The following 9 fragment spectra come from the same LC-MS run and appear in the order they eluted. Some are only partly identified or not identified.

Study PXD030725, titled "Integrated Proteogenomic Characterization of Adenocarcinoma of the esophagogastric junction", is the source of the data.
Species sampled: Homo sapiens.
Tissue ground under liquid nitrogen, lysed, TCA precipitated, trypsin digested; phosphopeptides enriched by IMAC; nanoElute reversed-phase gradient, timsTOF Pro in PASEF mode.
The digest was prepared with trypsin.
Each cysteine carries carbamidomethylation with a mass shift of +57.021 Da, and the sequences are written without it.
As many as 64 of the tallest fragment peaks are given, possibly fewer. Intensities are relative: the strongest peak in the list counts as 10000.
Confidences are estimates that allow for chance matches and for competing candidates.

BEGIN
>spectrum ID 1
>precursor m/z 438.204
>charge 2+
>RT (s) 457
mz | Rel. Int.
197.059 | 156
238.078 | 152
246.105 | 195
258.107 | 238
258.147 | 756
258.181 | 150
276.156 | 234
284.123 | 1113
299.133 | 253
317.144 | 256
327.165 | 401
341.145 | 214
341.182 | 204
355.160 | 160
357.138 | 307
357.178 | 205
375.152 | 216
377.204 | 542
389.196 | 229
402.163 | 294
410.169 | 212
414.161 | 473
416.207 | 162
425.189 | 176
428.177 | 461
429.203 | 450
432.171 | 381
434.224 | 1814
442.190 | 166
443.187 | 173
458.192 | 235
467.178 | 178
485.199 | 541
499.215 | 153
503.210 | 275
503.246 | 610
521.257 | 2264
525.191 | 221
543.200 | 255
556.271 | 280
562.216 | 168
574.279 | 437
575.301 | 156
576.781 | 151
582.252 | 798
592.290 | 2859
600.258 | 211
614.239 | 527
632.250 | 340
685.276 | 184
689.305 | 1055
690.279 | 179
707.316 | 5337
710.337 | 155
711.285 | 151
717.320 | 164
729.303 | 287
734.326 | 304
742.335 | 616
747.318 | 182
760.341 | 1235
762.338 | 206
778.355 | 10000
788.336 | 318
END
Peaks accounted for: 258.107 internal ADA, 258.147 y2-H2O+, 276.156 y2+, 284.123 b3+, 317.144 internal ASGT, 327.165 a4+, 355.160 b4+, 375.152 internal SGTE, 377.204 y3+, 416.207 y4-H2O+, 429.203 precursor-H2O++, 434.224 y4+, 442.190 b5+, 499.215 b6+, 503.246 y5-H2O+, 521.257 y5+, 574.279 y6-H2O+, 582.252 b7-H2O+, 592.290 y6+, 600.258 b7+, 689.305 y7-H2O+, 707.316 y7+, 711.285 b8-H2O+, 729.303 b8+, 760.341 y8-H2O+, 778.355 y8+
Sequence: PADASGTEK (very high)
Elemental formula: C35H58N10O16 | Protein's organism: Homo sapiens | Specificity: one end was not made by the enzyme | Order not fixed by the main ion series: none

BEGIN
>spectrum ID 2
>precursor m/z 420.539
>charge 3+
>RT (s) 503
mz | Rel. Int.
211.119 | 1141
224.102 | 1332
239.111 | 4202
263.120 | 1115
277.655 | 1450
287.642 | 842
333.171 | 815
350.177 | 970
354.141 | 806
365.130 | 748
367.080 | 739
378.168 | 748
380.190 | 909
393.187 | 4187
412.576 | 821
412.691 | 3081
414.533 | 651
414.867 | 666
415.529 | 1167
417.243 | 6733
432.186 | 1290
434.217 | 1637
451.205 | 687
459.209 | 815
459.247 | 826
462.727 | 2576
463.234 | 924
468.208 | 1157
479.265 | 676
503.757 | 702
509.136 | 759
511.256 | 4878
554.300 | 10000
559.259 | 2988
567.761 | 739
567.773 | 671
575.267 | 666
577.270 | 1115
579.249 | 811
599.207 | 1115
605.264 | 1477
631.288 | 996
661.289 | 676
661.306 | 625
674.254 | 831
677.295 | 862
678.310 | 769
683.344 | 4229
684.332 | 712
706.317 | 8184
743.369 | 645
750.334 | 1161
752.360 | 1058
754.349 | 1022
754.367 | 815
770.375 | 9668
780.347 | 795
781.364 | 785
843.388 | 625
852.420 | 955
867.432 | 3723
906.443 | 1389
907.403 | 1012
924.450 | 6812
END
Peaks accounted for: -
Sequence: unknown

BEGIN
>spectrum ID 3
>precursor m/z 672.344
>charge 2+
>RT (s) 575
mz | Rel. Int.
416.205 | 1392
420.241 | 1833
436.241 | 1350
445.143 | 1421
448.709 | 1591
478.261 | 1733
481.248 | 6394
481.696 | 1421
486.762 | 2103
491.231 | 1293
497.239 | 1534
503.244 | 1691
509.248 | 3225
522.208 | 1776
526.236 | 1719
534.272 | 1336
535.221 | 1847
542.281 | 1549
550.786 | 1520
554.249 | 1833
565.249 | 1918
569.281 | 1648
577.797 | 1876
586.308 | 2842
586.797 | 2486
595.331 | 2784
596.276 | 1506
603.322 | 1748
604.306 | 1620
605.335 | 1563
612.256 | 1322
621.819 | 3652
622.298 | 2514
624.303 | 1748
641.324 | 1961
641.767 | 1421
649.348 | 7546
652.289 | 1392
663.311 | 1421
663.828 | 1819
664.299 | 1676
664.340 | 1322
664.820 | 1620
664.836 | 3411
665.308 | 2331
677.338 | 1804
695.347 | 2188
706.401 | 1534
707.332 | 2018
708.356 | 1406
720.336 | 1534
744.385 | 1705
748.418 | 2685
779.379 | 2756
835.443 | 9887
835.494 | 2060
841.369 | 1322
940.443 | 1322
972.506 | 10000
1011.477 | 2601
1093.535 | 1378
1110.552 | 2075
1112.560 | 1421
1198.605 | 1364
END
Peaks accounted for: 481.248 a5+, 486.762 y10++, 491.231 b5-H2O+, 497.239 b11-H2O++, 509.248 b5+, 542.281 y11-NH3++, 550.786 y11++, 577.797 y12-NH3++, 586.308 y12++, 596.276 b6+, 621.819 y13++, 649.348 y7+, 663.828 precursor-NH3++, 677.338 b7-H2O+, 695.347 b7+, 748.418 y8+, 779.379 b8-NH3+, 835.443 y9+, 940.443 b10+, 972.506 y10+, 1011.477 b11+, 1093.535 b12-NH3+, 1110.552 b12+
Sequence: TAAQHSVTGSAVSK (very high)
Elemental formula: C55H94N18O21 | Protein's organism: Homo sapiens | Specificity: one end was not made by the enzyme | Order not fixed by the main ion series: T8-S10, S13-K14

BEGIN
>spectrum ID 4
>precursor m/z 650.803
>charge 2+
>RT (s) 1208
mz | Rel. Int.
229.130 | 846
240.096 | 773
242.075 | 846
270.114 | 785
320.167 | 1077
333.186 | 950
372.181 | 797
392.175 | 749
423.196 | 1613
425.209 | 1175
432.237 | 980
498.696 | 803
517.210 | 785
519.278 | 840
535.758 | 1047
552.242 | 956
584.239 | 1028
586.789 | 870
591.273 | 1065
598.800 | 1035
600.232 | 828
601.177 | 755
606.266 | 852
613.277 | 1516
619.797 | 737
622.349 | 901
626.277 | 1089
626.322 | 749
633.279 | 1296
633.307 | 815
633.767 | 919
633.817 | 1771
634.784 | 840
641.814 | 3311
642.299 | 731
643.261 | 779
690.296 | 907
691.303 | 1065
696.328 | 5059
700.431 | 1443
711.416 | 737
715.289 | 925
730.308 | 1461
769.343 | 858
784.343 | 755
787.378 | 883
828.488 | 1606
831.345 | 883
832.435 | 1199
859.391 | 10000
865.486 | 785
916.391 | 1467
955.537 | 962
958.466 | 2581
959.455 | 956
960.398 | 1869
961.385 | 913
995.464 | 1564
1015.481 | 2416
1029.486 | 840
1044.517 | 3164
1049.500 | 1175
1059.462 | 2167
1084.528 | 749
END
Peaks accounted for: -
Sequence: no reliable match

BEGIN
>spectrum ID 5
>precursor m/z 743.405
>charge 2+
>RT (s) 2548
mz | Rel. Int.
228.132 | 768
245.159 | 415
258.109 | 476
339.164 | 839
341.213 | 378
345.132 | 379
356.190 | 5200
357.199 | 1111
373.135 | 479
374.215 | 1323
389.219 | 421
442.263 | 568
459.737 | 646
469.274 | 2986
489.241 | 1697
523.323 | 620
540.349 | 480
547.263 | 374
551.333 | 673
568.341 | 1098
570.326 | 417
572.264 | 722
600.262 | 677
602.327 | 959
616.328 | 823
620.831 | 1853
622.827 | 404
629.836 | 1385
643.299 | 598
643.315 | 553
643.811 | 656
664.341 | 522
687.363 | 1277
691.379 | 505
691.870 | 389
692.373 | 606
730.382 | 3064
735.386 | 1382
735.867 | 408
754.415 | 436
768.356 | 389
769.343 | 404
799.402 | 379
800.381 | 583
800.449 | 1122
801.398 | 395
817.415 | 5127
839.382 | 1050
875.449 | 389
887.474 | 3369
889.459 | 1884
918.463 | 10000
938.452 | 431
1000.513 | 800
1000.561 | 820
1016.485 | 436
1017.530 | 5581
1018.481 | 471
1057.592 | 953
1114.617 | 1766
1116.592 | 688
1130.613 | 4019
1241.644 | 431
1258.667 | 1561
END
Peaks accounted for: 228.132 b2+, 339.164 b3-NH3+, 356.190 b3+, 374.215 y3+, 442.263 internal QLVT, 459.737 y8++, 469.274 b4+, 489.241 y4+, 540.349 a5+, 568.341 b5+, 602.327 y5+, 620.831 y11-H2O++, 629.836 y11++, 730.382 y6+, 799.402 y7-H2O+, 800.381 y7-NH3+, 817.415 y7+, 918.463 y8+, 1000.513 y9-NH3+, 1017.530 y9+, 1130.613 y10+, 1241.644 y11-NH3+, 1258.667 y11+
Sequence: NIQLVTSQIDAQR (very high)
Elemental formula: C62H108N20O22 | Protein's organism: Homo sapiens | Specificity: one end was not made by the enzyme | Order not fixed by the main ion series: N1-I2, A11-R13

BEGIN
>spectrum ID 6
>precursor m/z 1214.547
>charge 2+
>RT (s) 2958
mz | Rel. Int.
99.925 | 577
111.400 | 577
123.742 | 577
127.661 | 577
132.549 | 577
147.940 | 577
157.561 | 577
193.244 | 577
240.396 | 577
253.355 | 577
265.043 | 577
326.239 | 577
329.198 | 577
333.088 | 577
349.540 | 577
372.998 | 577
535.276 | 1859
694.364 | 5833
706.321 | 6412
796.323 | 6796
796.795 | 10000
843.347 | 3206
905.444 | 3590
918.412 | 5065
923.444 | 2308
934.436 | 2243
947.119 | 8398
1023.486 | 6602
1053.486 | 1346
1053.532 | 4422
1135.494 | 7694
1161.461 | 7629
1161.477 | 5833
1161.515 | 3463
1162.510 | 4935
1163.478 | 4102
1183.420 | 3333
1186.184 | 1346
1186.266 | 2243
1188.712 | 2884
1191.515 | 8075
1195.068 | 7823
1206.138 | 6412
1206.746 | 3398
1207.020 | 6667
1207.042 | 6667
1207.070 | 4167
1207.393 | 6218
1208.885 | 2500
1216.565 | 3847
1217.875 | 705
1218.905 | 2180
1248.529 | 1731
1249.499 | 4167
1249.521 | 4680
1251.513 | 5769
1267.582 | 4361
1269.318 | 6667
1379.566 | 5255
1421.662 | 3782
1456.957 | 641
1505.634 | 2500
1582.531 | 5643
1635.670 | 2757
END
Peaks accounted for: 535.276 y4+, 706.321 y6+, 905.444 b8-H2O+, 923.444 b8+, 1161.477 y11+, 1248.529 y12+, 1267.582 b11+, 1421.662 b13+, 1505.634 y14+
Sequence: TYMLLATEEQSPGEGDGNCVTR (low)

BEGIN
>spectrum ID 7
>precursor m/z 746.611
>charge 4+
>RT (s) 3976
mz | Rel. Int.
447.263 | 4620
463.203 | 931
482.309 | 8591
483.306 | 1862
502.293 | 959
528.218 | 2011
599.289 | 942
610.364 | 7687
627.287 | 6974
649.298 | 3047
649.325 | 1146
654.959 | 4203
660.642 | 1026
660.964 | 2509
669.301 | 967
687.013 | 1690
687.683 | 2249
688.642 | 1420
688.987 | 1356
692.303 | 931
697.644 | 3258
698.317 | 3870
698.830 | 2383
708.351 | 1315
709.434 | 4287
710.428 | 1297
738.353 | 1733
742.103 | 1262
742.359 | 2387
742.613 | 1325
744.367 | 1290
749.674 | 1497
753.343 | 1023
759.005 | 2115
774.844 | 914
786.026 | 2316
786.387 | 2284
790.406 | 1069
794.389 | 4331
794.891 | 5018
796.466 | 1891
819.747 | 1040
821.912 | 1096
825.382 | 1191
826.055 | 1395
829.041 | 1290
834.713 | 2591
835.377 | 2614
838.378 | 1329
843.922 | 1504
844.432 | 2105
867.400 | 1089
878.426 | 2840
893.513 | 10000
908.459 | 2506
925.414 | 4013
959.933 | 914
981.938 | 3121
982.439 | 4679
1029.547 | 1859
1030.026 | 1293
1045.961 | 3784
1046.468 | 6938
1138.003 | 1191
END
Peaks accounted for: 447.263 y8++, 463.203 b9++, 482.309 y4+, 502.293 y9-H2O++, 528.218 b5+, 599.289 a6+, 610.364 y5+, 627.287 b6+, 649.298 b12++, 698.830 b13++, 708.351 y13++, 709.434 y6+, 742.103 precursor-H2O++++, 742.359 precursor-NH3++++, 742.613 precursor-NH3++++ isotope, 794.389 y15++, 794.891 y15++ isotope, 796.466 y7+, 838.378 b8+, 843.922 y16++, 893.513 y8+, 925.414 b9+, 981.938 b19++, 982.439 b19++ isotope, 1030.026 y19++, 1045.961 b20++, 1046.468 b20++ isotope, 1138.003 b22++
Sequence: FGGEHVPNSPFQVTALAGDQPSVQPPLR plus a calcium ion in place of two protons (+37.947 Da), site not determined (low)

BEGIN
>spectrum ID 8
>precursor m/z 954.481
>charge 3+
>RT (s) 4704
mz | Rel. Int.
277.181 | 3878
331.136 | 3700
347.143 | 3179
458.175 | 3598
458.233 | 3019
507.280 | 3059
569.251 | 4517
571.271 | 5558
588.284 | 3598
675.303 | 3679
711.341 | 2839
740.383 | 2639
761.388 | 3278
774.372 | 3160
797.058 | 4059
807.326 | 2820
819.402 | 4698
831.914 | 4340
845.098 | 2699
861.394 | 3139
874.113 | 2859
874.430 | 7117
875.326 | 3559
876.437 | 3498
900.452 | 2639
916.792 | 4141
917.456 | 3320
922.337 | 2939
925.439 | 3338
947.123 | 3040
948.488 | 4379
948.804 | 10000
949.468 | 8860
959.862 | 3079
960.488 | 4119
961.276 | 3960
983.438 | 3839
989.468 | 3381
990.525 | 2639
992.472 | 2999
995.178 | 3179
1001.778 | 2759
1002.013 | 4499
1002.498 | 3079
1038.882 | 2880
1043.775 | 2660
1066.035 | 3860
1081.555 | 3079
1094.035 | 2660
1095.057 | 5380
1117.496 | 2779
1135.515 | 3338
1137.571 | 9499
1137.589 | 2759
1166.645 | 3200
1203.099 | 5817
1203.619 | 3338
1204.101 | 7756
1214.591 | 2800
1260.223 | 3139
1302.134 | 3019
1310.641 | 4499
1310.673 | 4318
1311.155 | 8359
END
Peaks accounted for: 588.284 b5+, 675.303 b6+, 948.488 precursor-H2O+++, 948.804 precursor-NH3+++, 1081.555 y9+, 1137.571 y20++, 1203.099 y21++, 1302.134 y23-NH3++, 1310.641 y23++
Sequence: LQSQMSGQQLVEQSHVVLSTLWEPH (low); alternatively IQCSVSALNQGQVWIGGRITGSGRCR with an M+1 precursor (very low)
The fragments do not clearly separate these candidates.

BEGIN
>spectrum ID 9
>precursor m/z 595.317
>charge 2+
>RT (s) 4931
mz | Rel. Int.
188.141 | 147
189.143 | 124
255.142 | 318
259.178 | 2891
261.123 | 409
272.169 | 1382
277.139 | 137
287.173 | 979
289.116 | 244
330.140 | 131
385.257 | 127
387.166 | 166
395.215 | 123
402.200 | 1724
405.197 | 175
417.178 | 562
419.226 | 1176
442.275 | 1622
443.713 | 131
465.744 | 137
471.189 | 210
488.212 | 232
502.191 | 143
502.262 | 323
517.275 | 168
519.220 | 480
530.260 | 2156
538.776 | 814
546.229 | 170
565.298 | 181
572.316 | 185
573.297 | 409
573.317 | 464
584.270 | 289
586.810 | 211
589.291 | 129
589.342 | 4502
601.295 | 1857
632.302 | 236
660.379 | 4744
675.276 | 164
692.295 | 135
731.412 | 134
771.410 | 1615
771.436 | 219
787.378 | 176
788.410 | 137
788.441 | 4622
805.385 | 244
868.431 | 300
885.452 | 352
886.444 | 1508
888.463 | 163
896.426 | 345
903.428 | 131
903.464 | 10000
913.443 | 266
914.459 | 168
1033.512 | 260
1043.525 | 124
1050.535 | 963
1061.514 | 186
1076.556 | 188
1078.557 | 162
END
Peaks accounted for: 255.142 y2-NH3+, 259.178 a2+, 272.169 y2+, 287.173 b2+, 385.257 y3+, 402.200 b3+, 442.275 y4+, 502.262 a4+, 530.260 b4+, 572.316 y5-NH3+, 573.297 a5+, 584.270 b5-NH3+, 586.810 precursor-NH3++, 589.342 y5+, 601.295 b5+, 660.379 y6+, 771.410 y7-NH3+, 787.378 b7-H2O+, 788.441 y7+, 805.385 b7+, 885.452 y8-H2O+, 886.444 y8-NH3+, 903.464 y8+, 1033.512 y9-NH3+, 1050.535 y9+
Sequence: [+26.0157]-LFDQAFGLPR (high)
Protein's organism: Homo sapiens | Order not fixed by the main ion series: P9-R10